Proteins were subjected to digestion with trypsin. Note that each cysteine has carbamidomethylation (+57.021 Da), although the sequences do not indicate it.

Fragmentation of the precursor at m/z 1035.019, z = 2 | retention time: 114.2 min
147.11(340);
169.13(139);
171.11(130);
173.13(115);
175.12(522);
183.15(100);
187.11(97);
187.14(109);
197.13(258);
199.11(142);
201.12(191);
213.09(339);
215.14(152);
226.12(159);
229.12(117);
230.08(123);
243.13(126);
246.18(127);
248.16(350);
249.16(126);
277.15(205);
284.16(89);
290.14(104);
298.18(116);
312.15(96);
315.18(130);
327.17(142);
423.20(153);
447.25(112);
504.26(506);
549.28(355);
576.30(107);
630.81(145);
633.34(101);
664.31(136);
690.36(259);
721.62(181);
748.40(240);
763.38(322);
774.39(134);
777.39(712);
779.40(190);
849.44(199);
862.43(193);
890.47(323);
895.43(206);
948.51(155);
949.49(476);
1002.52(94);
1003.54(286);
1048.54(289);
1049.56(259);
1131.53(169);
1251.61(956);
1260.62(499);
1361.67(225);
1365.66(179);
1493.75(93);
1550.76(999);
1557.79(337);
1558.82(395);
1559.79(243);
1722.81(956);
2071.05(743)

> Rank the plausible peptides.
RLESYVTVTSDLENDVTK, 99%

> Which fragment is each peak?
147.11 y1 | 248.16 y2 | 576.30 y5 | 748.40 b6 | 849.44 b7 | 948.51 b8 | 1049.56 b9 | 1251.61 b11 | 1493.75 b13 | 1722.81 b15

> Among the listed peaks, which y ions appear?
y1, y2 and y5.